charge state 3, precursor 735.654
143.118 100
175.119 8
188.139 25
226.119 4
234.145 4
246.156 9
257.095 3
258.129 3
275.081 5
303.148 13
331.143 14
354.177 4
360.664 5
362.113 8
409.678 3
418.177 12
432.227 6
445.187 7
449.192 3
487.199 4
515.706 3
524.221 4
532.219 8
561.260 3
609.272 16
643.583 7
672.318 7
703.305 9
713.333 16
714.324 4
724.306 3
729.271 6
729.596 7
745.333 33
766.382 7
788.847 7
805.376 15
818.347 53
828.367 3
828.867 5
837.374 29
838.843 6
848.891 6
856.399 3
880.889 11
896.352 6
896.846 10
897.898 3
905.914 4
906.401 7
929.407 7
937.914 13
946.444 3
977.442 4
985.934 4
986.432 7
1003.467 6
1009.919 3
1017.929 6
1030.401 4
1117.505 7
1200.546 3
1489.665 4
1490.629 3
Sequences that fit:
* [Carbamidomethyl]-LC[Carbamidomethyl]NSPSPQM[Oxidation]NGKPC[Carbamidomethyl]EGEAR (0.80)
Fragment ions:
a1: 143.118
y1: 175.119
PQ internal: 226.119
y2: 246.156
C[Carbamidomethyl]N internal: 275.081
a2: 303.148
b2: 331.143
C[Carbamidomethyl]NS internal: 362.113
y7^2+: 409.678
y4: 432.227
b3: 445.187
PQM[Oxidation]N internal: 487.199
b4: 532.219
y5: 561.260
PQM[Oxidation]NGK internal: 672.318
y13-CH4SO^2+: 713.333
p-CH4SO^3+: 714.324
y13^2+: 745.333
y14^2+: 788.847
y15-CH4SO^2+: 805.376
y7: 818.347
y15-H2O^2+: 828.367
y15-NH3^2+: 828.867
y15^2+: 837.374
y16-CH4SO^2+: 848.891
y16^2+: 880.889
y17-CH4SO^2+: 905.914
y8-NH3: 929.407
y17^2+: 937.914
y8: 946.444
y18-CH4SO^2+: 985.934
y9-NH3: 986.432
y9: 1003.467
y18^2+: 1017.929
y10: 1117.505
y11-CH4SO: 1200.546
y13: 1489.665

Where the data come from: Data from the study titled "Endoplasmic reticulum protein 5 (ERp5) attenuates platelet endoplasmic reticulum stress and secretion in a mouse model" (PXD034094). Material from Mus musculus was analysed. Conditions of this sample: genotype: wild type; material: platelet releasate; treatment: thrombin 0.5 U/ml; time: 5 min; sex: male. Enzyme used for proteolysis: trypsin. These are HCD spectra acquired on Q Exactive HF.